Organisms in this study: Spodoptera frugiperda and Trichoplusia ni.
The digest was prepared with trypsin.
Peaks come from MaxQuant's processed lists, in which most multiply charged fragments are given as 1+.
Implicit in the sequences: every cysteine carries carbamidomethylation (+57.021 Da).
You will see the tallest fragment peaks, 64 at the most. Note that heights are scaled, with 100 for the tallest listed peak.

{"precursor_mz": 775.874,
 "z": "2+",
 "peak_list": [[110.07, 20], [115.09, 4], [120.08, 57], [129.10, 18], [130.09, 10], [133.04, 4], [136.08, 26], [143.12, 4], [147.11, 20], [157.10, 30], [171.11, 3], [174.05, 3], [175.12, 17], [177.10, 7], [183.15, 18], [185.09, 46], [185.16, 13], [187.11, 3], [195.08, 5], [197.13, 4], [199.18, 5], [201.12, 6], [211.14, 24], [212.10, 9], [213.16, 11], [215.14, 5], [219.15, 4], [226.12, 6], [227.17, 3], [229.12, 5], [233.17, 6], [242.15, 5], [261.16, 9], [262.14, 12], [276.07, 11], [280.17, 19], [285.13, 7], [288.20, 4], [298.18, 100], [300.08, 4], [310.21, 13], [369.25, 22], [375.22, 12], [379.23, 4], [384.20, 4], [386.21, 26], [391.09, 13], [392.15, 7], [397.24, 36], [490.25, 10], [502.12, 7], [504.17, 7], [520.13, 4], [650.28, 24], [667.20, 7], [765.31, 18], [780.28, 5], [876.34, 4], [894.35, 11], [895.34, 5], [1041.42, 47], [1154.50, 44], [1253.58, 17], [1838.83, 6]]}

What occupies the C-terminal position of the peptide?
It is lysine (K).

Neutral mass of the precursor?
1549.733 Da, calculated as (m/z − 1.00728) × 2.

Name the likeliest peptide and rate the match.
SPLVIFEDCDLDK - almost certain, 99%

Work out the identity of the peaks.
147.11,y1 +K
262.14,y2 +D
375.22,y3 +L
490.25,y4 +D
650.28,y5 +C
765.31,y6 +D
894.35,y7 +E
1041.42,y8 +F
1154.50,y9 +I
1253.58,y10 +V
185.09,b2 +SP
298.18,b3 +L
397.24,b4 +V
129.10,y1-H2O
130.09,y1-NH3
876.34,y7-H2O
280.17,b3-H2O
379.23,b4-H2O
157.10,a2
369.25,a4
183.15,int(PL-CO)
185.16,int(LV-CO)
211.14,int(PL)
213.16,int(LV)
233.17,int(IF-CO)
261.16,int(IF)
276.07,int(DC)
310.21,int(PLV)
391.09,int(DCD)
392.15,int(FED)
504.17,int(DCDL)
520.13,int(EDCD)
120.08,F immonium
133.04,C(cam) immonium

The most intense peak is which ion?
m/z 298.18, ion b3, the first 3 residues (SPL), charge 1+.